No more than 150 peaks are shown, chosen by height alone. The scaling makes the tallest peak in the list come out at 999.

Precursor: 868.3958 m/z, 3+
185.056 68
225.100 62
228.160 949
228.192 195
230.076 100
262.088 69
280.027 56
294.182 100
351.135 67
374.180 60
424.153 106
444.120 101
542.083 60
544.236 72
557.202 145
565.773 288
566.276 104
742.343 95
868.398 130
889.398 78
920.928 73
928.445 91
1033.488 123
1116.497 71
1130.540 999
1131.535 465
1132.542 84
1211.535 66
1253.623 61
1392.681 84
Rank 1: DNSNLYMIMEYVPGGEMFSHLR
Conf.: 0.60
Measured neutral mass: 2602.166 Da
Peak identities:
mz,ion
230.076,b2
424.153,int MEY
544.236,b5
565.773,y10++
566.276,y10++ isotope
868.398,precursor+++
1033.488,y9
1130.540,y10
1131.535,y10 isotope
1132.542,y10 2nd isotope
1392.681,y12

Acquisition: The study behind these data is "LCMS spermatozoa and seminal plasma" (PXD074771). Organism of origin: Equus caballus. The protein sample was treated with trypsin for digestion. Mass spectrometer Q Exactive HF, fragmentation HCD.